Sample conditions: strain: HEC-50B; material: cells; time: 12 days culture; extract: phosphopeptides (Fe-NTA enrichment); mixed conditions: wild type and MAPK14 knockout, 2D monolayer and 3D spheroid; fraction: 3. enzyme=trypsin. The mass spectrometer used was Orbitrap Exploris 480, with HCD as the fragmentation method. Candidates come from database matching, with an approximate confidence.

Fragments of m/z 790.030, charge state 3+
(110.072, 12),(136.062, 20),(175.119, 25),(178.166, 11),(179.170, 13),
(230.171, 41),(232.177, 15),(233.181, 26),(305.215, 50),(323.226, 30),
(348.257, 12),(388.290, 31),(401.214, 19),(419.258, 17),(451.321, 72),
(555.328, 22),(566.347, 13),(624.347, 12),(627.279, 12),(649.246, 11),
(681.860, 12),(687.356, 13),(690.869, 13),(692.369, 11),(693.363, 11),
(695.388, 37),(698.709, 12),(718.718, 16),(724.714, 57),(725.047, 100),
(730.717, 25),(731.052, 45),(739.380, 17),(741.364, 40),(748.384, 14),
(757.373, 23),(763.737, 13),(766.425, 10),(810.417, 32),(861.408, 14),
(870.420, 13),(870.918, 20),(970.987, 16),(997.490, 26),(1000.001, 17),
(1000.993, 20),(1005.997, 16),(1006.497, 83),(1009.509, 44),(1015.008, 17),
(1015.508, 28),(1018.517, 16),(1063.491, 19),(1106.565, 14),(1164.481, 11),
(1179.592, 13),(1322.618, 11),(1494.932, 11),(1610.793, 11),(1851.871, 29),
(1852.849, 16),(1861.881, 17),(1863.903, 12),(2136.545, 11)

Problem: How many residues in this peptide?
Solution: The peptide is 11 residues long.

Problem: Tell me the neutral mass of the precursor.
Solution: Computed: 2367.068 Da. Method: (m/z − 1.00728) × 3.

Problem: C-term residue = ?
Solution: Lysine [K].

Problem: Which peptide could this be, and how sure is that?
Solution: [TMTpro]-NK[TMTpro]EES[Phospho]S[Phospho]DDEDK[TMTpro] (99%)

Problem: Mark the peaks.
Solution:
451.321  y1
566.347  y2
695.388  y3
810.417  y4
419.258  b1
555.328  b4++
757.373  precursor-H3PO4+++
305.215  cleaved tag

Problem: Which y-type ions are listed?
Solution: y1, y2, y3 and y4.

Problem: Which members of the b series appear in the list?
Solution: b1 and b4.

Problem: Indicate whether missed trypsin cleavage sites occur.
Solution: Missed after K2; count 1.

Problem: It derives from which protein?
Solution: Protein DEK (DEK, P35659), residues 239 to 249.